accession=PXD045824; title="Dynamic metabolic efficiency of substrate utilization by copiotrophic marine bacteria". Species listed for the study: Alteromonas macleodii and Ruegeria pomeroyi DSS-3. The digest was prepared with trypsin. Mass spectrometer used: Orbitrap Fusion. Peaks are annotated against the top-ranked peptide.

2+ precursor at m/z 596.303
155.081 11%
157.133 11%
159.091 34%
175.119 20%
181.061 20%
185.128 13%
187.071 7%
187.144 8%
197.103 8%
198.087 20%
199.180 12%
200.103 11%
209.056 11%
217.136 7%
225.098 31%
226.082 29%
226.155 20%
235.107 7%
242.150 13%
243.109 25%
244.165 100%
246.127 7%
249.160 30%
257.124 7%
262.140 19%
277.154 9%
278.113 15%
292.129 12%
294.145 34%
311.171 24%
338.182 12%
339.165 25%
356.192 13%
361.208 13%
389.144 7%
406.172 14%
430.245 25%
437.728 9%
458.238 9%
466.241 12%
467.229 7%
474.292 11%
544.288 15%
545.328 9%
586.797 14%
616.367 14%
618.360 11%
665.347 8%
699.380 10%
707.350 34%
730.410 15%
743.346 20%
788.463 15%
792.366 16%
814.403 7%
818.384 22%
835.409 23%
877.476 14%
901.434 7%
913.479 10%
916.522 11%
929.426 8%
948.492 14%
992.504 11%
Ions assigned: 200.10 b3, 262.14 y2, 361.21 y3, 474.29 y4, 545.33 y5, 616.37 y6, 730.41 y7, 877.48 y8, 992.50 y9
Putative peptide: GAADFNAALVDK 90%
Modifications: none
Elemental formula: C52H82N14O18
Theoretical neutral mass: 1190.5932 Da
Explained intensity: 11%
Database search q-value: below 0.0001
Protein match: Sulfonate ABC transporter, periplasmic sulfonate-binding protein (SPO3620, Q5LME3)
Position in protein: 247-258
Species: Ruegeria pomeroyi
Looks chimeric with: QNIQYNWPK, charge 2, m/z 595.80; its peaks: 243.11 b2, 244.17 y2, 356.19 b3, 430.25 y3, 544.29 y4, 707.35 y5, 835.41 y6, 948.49 y7